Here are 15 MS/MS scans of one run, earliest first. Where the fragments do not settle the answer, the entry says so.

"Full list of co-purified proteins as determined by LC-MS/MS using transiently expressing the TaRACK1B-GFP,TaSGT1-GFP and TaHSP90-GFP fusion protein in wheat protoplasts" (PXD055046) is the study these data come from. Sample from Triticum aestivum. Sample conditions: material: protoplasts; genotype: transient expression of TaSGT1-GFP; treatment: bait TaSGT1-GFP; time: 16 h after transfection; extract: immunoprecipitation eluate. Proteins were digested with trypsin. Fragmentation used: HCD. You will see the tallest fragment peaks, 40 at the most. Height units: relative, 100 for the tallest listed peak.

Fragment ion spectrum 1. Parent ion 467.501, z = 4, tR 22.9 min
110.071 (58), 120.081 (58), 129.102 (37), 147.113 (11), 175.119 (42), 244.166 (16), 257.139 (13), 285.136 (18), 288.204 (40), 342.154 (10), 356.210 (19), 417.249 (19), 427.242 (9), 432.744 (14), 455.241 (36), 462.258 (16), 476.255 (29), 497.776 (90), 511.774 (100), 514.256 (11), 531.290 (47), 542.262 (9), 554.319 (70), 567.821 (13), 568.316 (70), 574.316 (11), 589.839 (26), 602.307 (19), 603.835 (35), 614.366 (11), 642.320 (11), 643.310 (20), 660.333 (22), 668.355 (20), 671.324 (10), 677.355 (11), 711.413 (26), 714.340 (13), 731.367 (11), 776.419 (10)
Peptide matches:
#1 VERPRPESAIAENEIR as its M+1 isotope: very strong
Matched peaks: y1 at 175.119; y2 at 288.204; y3 at 417.249; b7^2+ at 432.744; b8^2+ at 476.255; b9^2+ at 511.774; y4 at 531.290; b10^2+ at 568.316; b11^2+ at 603.835; y5-H2O at 642.320; y5-NH3 at 643.310; y5 at 660.333; b12^2+ at 668.355; y6-NH3 at 714.340; y6 at 731.367

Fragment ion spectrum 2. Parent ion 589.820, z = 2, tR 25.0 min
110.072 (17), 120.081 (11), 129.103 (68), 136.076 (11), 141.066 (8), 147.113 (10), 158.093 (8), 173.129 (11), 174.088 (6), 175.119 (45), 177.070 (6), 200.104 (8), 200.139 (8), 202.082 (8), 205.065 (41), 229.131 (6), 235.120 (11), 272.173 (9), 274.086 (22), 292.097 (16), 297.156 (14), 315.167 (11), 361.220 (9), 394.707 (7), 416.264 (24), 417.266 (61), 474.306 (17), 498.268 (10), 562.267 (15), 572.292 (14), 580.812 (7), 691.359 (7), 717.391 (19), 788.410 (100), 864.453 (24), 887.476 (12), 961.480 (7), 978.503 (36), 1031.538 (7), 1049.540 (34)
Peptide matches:
#1 KANFQDVLSR as its M+1 isotope: very strong
Matched peaks: imm(F) at 120.081; y1-NH3 at 158.093; y1 at 175.119; b2 at 200.139; b3-NH3 at 297.156; y4 at 474.306; parent-NH3^2+ at 580.812; y6 at 717.391; y7 at 864.453; y8-NH3 at 961.480; y8 at 978.503; y9-H2O at 1031.538; y9 at 1049.540

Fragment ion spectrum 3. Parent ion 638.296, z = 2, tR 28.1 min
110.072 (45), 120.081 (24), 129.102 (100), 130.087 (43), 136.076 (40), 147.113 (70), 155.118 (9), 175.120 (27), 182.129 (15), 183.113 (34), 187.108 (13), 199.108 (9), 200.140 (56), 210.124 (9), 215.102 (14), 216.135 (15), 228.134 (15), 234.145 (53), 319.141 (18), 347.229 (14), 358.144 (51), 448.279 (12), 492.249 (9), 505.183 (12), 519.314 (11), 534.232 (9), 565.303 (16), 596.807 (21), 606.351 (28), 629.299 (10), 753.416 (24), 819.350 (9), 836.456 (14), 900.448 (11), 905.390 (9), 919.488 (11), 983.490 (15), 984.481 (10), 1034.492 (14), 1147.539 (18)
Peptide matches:
#1 KPESDFDFYK: weak
Matched peaks: imm(F) at 120.081; y1-H2O at 129.102; y1-NH3 at 130.087; imm(Y) at 136.076; y1 at 147.113; parent-H2O^2+ at 629.299; b7 at 819.350

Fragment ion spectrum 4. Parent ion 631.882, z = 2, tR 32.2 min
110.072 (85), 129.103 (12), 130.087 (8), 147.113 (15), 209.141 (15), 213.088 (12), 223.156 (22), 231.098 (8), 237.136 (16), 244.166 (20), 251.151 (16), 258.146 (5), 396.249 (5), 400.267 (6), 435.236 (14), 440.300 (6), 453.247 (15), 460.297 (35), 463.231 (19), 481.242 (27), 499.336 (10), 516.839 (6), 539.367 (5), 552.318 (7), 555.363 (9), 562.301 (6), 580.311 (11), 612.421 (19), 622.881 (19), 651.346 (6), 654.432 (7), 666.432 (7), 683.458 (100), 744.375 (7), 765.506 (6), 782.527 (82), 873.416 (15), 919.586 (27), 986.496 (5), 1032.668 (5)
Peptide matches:
#1 ETLHVALVRPK: very strong
Matched peaks: imm(H) at 110.072; y1-H2O at 129.103; y1-NH3 at 130.087; y1 at 147.113; internal-HV-CO at 209.141; b2-H2O at 213.088; internal-LH-CO at 223.156; b2 at 231.098; internal-HV at 237.136; y2 at 244.166; internal-LH at 251.151; y3 at 400.267; internal-ALVR at 440.300; a4 at 453.247; y8^2+ at 460.297; b4-H2O at 463.231; b4 at 481.242; y4 at 499.336; y9^2+ at 516.839; a5 at 552.318; b5-H2O at 562.301; b5 at 580.311; y5 at 612.421; parent-H2O^2+ at 622.881; b6 at 651.346; y6-NH3 at 666.432; y6 at 683.458; y7-NH3 at 765.506; y7 at 782.527; y8 at 919.586; y9 at 1032.668

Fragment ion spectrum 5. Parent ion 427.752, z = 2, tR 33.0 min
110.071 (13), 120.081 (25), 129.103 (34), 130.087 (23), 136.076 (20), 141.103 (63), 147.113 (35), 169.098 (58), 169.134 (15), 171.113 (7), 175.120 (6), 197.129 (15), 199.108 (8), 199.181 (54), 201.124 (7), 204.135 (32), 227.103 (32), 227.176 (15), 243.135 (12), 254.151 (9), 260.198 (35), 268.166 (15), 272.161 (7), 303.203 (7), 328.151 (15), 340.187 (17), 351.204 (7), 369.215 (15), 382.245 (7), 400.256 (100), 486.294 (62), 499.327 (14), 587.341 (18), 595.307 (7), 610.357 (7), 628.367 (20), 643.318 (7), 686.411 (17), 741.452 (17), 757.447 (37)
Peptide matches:
#1 PAVTPEIK: very strong
Matched peaks: y1-H2O at 129.103; y1-NH3 at 130.087; a2 at 141.103; y1 at 147.113; b2 at 169.098; internal-AV at 171.113; internal-TP at 199.108; internal-VT at 201.124; internal-PE at 227.103; internal-EI at 243.135; internal-AVT-H2O at 254.151; y2 at 260.198; b3 at 268.166; internal-AVT at 272.161; internal-TPE at 328.151; internal-PEI at 340.187; b4-H2O at 351.204; b4 at 369.215; y4 at 486.294; y5 at 587.341; b6 at 595.307; y6 at 686.411; y7 at 757.447

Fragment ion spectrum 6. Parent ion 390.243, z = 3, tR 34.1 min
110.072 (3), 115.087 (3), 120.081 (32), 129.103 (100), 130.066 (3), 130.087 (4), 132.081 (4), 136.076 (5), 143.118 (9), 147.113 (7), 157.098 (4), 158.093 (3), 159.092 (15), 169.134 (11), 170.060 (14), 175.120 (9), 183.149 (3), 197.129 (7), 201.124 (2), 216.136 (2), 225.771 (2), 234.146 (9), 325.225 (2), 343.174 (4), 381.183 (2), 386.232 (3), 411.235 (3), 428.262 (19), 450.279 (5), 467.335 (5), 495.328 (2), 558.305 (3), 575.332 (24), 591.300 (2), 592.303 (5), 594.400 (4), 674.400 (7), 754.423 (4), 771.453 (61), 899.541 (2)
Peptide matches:
#1 VGIKPVFIT[Dehydrated]GR: weak
#2 VGIKPVFLT[Dehydrated]GR: weak
Leucine and isoleucine cannot be told apart here.
Matched peaks (top candidate): imm(F) at 120.081; a2 at 129.103; b2 at 157.098; y3^2+ at 158.093; internal-PV-CO at 169.134; y1 at 175.120; internal-PV at 197.129; internal-KPV at 325.225; y7^2+ at 386.232; y4-NH3 at 411.235; y4 at 428.262; y8^2+ at 450.279; a5 at 467.335; b5 at 495.328; y5-NH3 at 558.305; y5 at 575.332; b6 at 594.400; y6 at 674.400; y7-NH3 at 754.423; y7 at 771.453; y8 at 899.541

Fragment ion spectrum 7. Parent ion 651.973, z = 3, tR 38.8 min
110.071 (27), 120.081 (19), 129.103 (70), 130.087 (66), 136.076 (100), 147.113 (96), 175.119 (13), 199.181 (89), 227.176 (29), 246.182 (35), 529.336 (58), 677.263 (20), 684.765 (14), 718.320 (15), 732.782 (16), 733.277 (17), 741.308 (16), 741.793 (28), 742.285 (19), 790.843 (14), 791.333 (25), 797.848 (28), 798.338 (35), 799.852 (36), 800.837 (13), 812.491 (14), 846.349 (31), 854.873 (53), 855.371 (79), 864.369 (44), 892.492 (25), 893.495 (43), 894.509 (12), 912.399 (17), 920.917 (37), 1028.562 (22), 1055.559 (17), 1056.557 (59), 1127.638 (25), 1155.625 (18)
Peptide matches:
#1 LLEYGHMLVQEQDNVK + a calcium ion in place of two protons (+37.947 Da) (site open): strong
Matched peaks: imm(H) at 110.071; y1-H2O at 129.103; y1-NH3 at 130.087; imm(Y) at 136.076; y1 at 147.113; a2 at 199.181; b2 at 227.176; y2 at 246.182; y12^2+ at 718.320; y13-H2O^2+ at 790.843; y13-NH3^2+ at 791.333; b13^2+ at 797.848; y13^2+ at 799.852; b14-NH3^2+ at 846.349; b14^2+ at 854.873; y14-H2O^2+ at 855.371; y14^2+ at 864.369; y15-NH3^2+ at 912.399; y15^2+ at 920.917; a9 at 1028.562; b9 at 1056.557

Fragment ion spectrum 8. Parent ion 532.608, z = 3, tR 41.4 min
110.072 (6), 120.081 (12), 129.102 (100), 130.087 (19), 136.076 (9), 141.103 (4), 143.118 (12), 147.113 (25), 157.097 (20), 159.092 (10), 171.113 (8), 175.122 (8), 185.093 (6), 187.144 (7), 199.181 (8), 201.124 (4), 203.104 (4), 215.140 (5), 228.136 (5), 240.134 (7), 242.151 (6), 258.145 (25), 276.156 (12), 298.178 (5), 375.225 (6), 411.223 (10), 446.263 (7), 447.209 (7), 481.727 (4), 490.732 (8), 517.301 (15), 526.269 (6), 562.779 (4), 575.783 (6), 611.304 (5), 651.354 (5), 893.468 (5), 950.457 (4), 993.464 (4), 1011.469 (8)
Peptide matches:
#1 GVTTIIGGGDSVAAVEK with a sodium ion in place of a proton (+21.982 Da) (unlocalised): strong
Matched peaks: a2 at 129.102; y1-NH3 at 130.087; internal-IG-CO at 143.118; y1 at 147.113; b2 at 157.097; internal-IG at 171.113; internal-TT-H2O at 185.093; internal-TI-CO at 187.144; internal-VT at 201.124; internal-TT at 203.104; internal-TI at 215.140; internal-IGG at 228.136; b3-H2O at 240.134; internal-VAA at 242.151; b3 at 258.145; y2 at 276.156; y3 at 375.225; y4 at 446.263; y5 at 517.301; y12^2+ at 562.779; y11-H2O at 993.464; y11 at 1011.469

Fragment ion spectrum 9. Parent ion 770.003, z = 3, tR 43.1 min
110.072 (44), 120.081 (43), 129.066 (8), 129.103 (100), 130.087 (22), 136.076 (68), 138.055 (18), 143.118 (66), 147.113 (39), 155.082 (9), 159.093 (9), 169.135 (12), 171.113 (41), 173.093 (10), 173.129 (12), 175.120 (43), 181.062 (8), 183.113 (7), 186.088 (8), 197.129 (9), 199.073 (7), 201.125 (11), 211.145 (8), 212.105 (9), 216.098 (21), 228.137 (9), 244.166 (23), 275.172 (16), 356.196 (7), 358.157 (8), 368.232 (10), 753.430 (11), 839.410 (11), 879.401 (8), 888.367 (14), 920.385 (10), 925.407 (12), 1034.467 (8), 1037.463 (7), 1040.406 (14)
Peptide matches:
#1 GLAGGLSGASGSAM[Oxidation]IDGDESFDGAK with a sodium ion in place of a proton (+21.982 Da); the site is not settled: weak
Matched peaks: imm(F) at 120.081; y1-H2O at 129.103; y1-NH3 at 130.087; a2 at 143.118; y1 at 147.113; b2 at 171.113; internal-AGG at 186.088; y2-NH3 at 201.125; internal-SGA at 216.098; internal-GGL at 228.137; y3 at 275.172; b5 at 356.196; y19^2+ at 920.385; y9 at 925.407

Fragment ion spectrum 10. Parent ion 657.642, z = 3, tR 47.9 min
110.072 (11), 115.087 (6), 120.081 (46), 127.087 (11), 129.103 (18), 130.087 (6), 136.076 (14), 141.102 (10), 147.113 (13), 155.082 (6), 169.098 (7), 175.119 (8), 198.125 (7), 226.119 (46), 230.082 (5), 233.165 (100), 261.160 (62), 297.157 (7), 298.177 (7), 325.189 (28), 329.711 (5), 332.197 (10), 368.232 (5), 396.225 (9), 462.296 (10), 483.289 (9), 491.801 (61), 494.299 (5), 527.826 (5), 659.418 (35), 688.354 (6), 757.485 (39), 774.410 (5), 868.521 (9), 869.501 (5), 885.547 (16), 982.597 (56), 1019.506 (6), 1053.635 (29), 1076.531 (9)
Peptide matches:
#1 N[Deamidated]GIYM[Oxidation]ADIGPSFAAHAYR: weak
Matched peaks: imm(H) at 110.072; imm(F) at 120.081; imm(Y) at 136.076; y1 at 175.119; y6 at 688.354; y9 at 1019.506; y10 at 1076.531

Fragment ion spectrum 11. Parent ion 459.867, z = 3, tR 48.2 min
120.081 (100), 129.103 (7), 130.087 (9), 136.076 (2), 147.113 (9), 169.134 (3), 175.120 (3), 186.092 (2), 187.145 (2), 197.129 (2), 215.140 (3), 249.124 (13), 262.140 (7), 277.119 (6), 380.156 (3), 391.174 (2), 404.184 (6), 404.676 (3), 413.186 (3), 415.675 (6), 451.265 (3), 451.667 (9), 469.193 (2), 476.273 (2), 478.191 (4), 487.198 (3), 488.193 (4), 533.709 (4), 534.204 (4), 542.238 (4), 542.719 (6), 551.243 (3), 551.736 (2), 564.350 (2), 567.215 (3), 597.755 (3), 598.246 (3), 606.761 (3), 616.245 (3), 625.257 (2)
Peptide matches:
#1 FEFEPVDTIDK and a calcium ion in place of two protons (+37.947 Da), position not fixed by the fragments: strong
Matched peaks: imm(F) at 120.081; y1-H2O at 129.103; y1-NH3 at 130.087; y1 at 147.113; internal-PV-CO at 169.134; internal-TI-CO at 187.145; internal-PV at 197.129; internal-TI at 215.140; a2 at 249.124; y2 at 262.140; b2 at 277.119; y7-H2O^2+ at 404.184; y7-NH3^2+ at 404.676; y7^2+ at 413.186; y8-NH3^2+ at 469.193; y4 at 476.273; y9-H2O^2+ at 542.238; y9^2+ at 551.243; y10-H2O^2+ at 606.761

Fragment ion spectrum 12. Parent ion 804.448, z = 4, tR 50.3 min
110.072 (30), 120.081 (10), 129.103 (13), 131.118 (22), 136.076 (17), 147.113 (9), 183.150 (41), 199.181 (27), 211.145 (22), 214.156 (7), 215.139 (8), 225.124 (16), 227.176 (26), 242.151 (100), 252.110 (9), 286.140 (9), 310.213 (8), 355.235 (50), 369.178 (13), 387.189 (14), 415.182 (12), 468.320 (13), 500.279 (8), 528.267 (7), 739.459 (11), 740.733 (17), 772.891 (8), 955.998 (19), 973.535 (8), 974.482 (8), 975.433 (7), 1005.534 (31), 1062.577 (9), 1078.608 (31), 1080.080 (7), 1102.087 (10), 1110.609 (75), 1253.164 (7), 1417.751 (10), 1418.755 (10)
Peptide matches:
#1 LQIILEN[Deamidated]GIPIVSNQVQHSIVDM[Oxidation]RPQKK: moderate
#2 LQIILENGIPIVSNQVQHSIVDM[Oxidation]RPQKK as its M+1 isotope: very weak
Either deamidation, or the instrument picked a heavier isotope.
Matched peaks (top candidate): imm(H) at 110.072; y1-H2O at 129.103; y1 at 147.113; internal-IP-CO at 183.150; internal-II-CO at 199.181; internal-IP at 211.145; a2 at 214.156; b2-NH3 at 225.124; internal-II at 227.176; b2 at 242.151; internal-N[Deamidated]GI at 286.140; internal-PIV at 310.213; b3 at 355.235; internal-LEN[Deamidated]G at 415.182; b4 at 468.320; y8-H2O^2+ at 500.279; y6-CH4SO at 739.459; y19^3+ at 740.733; y16^2+ at 955.998; y17-CH4SO^2+ at 973.535; y17^2+ at 1005.534; y19-CH4SO^2+ at 1078.608; y19-NH3^2+ at 1102.087; y19^2+ at 1110.609; y22^2+ at 1253.164

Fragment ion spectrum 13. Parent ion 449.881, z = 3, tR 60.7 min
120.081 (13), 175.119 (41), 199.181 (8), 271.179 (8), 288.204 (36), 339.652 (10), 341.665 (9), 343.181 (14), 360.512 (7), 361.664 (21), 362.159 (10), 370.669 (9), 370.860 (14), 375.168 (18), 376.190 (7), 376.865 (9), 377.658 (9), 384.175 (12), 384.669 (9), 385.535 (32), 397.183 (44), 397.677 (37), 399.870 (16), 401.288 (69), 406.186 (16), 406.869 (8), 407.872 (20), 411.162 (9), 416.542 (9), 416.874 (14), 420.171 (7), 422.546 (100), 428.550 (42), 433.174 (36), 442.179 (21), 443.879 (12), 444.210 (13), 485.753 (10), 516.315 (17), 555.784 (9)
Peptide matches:
#1 EM[Oxidation]TLGFVDLLR + a calcium ion in place of two protons (+37.947 Da) (site open): very weak
Matched peaks: imm(F) at 120.081; y1 at 175.119; y2-NH3 at 271.179; y2 at 288.204; y3 at 401.288; y10^3+ at 406.869; parent-CH4SO^3+ at 428.550; parent-H2O^3+ at 443.879; parent-NH3^3+ at 444.210; y8^2+ at 485.753

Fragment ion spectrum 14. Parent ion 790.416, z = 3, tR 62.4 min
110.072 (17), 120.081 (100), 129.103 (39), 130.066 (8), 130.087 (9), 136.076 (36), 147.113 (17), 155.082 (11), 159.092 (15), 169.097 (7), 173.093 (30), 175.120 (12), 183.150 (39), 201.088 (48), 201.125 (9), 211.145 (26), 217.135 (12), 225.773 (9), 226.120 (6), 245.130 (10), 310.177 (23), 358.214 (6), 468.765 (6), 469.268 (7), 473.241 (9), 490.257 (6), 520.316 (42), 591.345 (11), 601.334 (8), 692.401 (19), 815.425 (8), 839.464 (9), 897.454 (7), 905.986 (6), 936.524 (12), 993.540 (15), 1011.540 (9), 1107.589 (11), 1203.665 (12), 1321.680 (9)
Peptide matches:
#1 AEFPIFDKVDVNGPFTAPIYK as its M+1 isotope: very strong
Matched peaks: imm(F) at 120.081; y1-H2O at 129.103; y1-NH3 at 130.087; imm(Y) at 136.076; y1 at 147.113; internal-GP at 155.082; internal-AP at 169.097; a2 at 173.093; internal-PI-CO at 183.150; b2 at 201.088; internal-PI at 211.145; internal-FP-CO at 217.135; internal-FP at 245.130; y2 at 310.177; internal-FPI at 358.214; y8^2+ at 468.765; y8^2+ isotope at 469.268; internal-PIFD at 473.241; y4 at 520.316; y5 at 591.345; internal-PIFDK at 601.334; y6 at 692.401; y7 at 839.464; y16-NH3^2+ at 897.454; y16^2+ at 905.986; y8 at 936.524; y9 at 993.540; y10 at 1107.589; y12 at 1321.680

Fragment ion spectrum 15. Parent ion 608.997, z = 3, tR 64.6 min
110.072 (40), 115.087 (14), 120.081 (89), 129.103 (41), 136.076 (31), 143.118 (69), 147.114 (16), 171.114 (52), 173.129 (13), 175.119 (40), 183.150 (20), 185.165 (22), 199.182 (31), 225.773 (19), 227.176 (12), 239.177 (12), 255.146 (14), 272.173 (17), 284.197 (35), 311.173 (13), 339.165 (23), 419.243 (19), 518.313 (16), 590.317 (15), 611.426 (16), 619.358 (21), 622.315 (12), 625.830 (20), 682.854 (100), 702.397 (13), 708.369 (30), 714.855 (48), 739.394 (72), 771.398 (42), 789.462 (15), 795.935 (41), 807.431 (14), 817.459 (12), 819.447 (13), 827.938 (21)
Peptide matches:
#1 GLLINAGGVIEM[Oxidation]TVFPR with a sodium ion in place of a proton (+21.982 Da) (unlocalised): strong
Matched peaks: imm(F) at 120.081; a2 at 143.118; b2 at 171.114; y1 at 175.119; internal-LL-CO at 199.182; internal-LL at 227.176; y2-NH3 at 255.146; y2 at 272.173; b3 at 284.197; y3 at 419.243; y4 at 518.313; y11-CH4SO^2+ at 590.317; y5 at 619.358; y11^2+ at 622.315; y13-CH4SO^2+ at 682.854; y6-CH4SO at 702.397; y13^2+ at 714.855; y14-CH4SO^2+ at 739.394; y14^2+ at 771.398; y15-CH4SO^2+ at 795.935; y15^2+ at 827.938